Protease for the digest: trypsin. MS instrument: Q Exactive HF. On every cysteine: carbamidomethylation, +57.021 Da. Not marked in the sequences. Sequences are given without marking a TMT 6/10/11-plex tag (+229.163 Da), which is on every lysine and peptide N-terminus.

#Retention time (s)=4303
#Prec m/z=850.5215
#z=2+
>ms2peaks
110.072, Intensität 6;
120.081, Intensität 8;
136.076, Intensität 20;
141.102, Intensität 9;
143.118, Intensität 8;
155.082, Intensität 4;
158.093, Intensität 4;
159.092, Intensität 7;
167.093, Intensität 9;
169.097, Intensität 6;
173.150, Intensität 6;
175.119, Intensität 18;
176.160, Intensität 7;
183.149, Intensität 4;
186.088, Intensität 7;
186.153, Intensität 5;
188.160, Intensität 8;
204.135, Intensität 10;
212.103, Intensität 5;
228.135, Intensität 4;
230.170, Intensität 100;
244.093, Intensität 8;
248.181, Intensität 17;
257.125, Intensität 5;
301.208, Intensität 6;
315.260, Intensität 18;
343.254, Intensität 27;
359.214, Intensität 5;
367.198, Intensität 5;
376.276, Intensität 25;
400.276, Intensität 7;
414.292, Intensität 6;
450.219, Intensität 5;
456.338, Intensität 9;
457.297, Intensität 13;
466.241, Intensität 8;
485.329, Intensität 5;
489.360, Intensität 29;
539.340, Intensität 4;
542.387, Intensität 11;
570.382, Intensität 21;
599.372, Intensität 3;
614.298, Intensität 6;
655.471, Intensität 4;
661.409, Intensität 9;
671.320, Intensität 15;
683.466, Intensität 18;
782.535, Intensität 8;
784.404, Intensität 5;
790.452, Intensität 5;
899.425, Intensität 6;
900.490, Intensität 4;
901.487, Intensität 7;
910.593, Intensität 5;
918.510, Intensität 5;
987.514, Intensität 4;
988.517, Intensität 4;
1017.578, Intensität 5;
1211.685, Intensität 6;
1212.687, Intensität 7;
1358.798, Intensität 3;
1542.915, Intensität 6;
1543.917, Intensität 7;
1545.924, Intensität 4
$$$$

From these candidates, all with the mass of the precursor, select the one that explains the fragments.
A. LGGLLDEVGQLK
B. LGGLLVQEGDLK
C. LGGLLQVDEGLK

B fits best. How many b and y ions match? 9 for A, 14 for B and 11 for C.

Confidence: 0.99
Annotation: 228.135 int(GGL), 230.170 intact tag, 315.260 a1, 343.254 b1, 376.276 y1, 400.276 b2, 457.297 b3, 489.360 y2, 542.387 a4, 570.382 b4, 655.471 a5, 661.409 y4, 683.466 b5, 782.535 b6, 790.452 y5, 901.487 y6-NH3, 910.593 b7, 918.510 y6, 1017.578 y7, 1211.685 b10, 1212.687 b10 isotope